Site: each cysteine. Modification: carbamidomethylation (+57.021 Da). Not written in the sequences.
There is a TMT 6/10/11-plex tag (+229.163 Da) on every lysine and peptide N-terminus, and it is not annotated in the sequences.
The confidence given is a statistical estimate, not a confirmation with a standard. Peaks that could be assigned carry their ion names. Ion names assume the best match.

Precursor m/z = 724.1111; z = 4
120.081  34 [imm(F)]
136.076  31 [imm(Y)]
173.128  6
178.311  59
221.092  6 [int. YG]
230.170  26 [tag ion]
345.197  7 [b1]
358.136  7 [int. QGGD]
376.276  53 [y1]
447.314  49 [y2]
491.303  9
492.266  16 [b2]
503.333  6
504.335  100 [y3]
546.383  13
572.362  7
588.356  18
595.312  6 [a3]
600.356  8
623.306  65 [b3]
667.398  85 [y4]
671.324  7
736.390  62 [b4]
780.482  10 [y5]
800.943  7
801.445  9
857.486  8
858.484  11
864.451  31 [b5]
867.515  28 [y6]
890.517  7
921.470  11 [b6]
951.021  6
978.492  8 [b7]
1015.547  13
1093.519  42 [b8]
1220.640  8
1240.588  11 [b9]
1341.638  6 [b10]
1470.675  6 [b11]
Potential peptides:
1) DFMIQGGDFTEGNGTGGISIYGAK 90%
Mods: only the fixed ones
Chemical formula: C122[13C]8H199N29[15N]2O41S
Intensity explained: 78%
Cleavages seen: 17 of 23
Precursor neutral mass: 2892.415 Da
Order not fixed by the main ion series: G12-I18

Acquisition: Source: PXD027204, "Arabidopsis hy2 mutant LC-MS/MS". The sample analysed here came from Arabidopsis thaliana. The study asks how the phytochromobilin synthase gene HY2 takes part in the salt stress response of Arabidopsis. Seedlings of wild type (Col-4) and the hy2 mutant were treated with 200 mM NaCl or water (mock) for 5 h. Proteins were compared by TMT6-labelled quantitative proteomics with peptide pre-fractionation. Sample details: strain: Col-4; material: seedlings; genotype: wild type; medium: half-strength Murashige and Skoog, 1% sucrose, agar; fraction: 5. Peptides were generated by digestion with trypsin. The spectra come from Orbitrap Fusion Lumos, and fragmentation was by HCD.